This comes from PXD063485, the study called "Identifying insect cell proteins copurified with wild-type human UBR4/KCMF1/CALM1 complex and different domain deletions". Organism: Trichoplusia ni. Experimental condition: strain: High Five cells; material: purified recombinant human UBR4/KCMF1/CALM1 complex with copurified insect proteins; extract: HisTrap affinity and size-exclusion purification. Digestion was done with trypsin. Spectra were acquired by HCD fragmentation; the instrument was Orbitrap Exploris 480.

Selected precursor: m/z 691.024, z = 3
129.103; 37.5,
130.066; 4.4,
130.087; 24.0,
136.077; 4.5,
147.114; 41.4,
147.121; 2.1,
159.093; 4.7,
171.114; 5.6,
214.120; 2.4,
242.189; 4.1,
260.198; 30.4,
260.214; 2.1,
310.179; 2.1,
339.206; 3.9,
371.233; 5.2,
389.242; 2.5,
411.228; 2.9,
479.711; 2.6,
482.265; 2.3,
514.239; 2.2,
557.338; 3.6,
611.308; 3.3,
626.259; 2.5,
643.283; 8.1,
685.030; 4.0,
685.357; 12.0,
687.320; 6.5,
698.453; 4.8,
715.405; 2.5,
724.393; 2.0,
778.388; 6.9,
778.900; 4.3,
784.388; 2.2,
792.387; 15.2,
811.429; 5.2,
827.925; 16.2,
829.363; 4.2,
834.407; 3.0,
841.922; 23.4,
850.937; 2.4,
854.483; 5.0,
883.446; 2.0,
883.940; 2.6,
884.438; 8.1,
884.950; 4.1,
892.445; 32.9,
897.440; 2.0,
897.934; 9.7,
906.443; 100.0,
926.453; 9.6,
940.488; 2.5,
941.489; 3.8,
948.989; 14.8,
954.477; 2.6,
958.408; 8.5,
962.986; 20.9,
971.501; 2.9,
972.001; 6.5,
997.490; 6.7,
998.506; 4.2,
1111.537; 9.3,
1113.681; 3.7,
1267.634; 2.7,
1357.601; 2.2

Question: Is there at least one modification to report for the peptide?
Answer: No modifications to list.

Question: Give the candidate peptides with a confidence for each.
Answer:
* NNREEWESTARPIVELK - 99%

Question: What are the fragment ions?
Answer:
* 129.10 = y1-H2O
* 130.09 = y1-NH3
* 147.11 = y1
* 159.09 = Imm-W
* 242.19 = y2-H2O
* 260.20 = y2
* 371.23 = y3-H2O
* 389.24 = y3
* 479.71 = b7++
* 514.24 = b4
* 557.34 = y10++
* 626.26 = b5-NH3
* 643.28 = b5
* 685.03 = p-H2O+++
* 685.36 = p-NH3+++
* 687.32 = b11++
* 698.45 = y6
* 792.39 = b13++
* 829.36 = b6
* 841.92 = b14++
* 897.44 = b15-H2O++
* 897.93 = b15-NH3++
* 906.44 = b15++
* 954.48 = b16-NH3++
* 958.41 = b7
* 962.99 = b16++

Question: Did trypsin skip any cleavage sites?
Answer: 1, on the C-terminal side of R3.